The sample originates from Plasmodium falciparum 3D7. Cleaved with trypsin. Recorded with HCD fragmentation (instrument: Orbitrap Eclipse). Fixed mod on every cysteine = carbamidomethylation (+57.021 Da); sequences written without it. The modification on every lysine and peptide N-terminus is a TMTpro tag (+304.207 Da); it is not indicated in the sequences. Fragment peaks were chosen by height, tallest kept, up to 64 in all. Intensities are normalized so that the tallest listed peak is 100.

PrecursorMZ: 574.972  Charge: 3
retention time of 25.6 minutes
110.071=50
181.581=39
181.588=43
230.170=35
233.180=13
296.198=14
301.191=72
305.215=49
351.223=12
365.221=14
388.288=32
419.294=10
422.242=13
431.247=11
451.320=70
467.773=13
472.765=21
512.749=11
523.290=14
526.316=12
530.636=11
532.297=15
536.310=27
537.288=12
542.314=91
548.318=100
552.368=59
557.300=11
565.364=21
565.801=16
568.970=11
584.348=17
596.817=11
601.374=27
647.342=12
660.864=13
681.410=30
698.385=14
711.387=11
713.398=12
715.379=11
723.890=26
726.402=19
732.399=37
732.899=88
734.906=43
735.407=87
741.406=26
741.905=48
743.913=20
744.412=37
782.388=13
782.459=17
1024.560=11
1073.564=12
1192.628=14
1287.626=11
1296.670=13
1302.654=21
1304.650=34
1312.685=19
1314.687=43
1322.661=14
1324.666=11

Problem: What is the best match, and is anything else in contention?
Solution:
1. RGT(+79.97)QNTETK | 0.99

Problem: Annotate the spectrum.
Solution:
y1 451.32
y2 552.37
y3 681.41
y4 782.46
y6 1024.56
b3-H3PO4 601.37
b3-H3PO4²⁺ 301.19
b4-H3PO4²⁺ 365.22
b5-H3PO4²⁺ 422.24
b6-H3PO4²⁺ 472.77
b6-H2O²⁺ 512.75
b7-H3PO4 1073.56
b7-H3PO4²⁺ 537.29
precursor-H3PO4³⁺ 542.31
precursor-H2O³⁺ 568.97
cleaved tag 305.22

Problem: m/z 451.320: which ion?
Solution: The identity of the m/z 451.320 peak is y1: the last residue (K), charge 1+.

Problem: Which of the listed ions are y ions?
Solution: y1, y2, y3, y4 and y6.